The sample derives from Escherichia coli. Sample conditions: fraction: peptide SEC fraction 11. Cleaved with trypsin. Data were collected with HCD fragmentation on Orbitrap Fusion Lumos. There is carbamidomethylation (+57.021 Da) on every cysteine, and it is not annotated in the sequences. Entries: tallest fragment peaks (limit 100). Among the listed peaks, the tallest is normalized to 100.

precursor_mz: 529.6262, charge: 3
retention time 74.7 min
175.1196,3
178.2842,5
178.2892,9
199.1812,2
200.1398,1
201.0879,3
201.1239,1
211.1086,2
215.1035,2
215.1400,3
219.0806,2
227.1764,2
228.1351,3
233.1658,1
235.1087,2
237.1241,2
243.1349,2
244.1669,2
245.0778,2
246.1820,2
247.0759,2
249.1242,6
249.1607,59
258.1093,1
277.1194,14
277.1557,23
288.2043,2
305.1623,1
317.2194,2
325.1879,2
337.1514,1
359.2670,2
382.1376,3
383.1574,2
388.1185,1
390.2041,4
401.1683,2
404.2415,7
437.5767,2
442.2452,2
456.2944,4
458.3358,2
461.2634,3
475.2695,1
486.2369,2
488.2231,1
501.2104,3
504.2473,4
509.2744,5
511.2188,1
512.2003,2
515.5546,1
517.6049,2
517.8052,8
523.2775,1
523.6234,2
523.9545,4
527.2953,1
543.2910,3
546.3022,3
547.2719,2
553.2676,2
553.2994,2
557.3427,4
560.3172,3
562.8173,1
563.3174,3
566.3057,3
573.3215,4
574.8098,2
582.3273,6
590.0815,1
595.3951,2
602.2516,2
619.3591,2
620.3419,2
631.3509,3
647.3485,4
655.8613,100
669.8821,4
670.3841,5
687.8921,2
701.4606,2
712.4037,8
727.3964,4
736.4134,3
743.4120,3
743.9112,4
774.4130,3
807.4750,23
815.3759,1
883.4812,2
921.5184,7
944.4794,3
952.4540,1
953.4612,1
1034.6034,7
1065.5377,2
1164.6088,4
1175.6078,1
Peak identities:
m/z 200.1398: int LN-CO
m/z 215.1400: int EL-CO
m/z 228.1351: int LN
m/z 243.1349: int EL
m/z 246.1820: y_2
m/z 249.1242: int FE-CO
m/z 249.1607: a_2
m/z 277.1194: int FE
m/z 277.1557: b_2
m/z 325.1879: int LNP
m/z 359.2670: y_3
m/z 390.2041: int IFE
m/z 404.2415: y_7^2
m/z 437.5767: y_11^3
m/z 458.3358: y_4
m/z 461.2634: y_8^2
m/z 475.2695: y_12^3
m/z 504.2473: int FELN
m/z 517.8052: y_9^2
m/z 523.6234: parent-H2O^3
m/z 523.9545: parent-NH3^3
m/z 553.2676: b_4
m/z 573.3215: y_10-H2O^2
m/z 582.3273: y_10^2
m/z 595.3951: y_5
m/z 647.3485: y_11-NH3^2
m/z 655.8613: y_11^2
m/z 712.4037: y_12^2
m/z 807.4750: y_7
m/z 921.5184: y_8
m/z 1034.6034: y_9
Sequences that fit: {"YIFELNPDHVLVK": 0.99}
Mods: none
Intensity explained: 66%
Bond coverage: 10 of 12
Organism: Escherichia coli
Order not shown by the fragments: P7-D8, V12-K13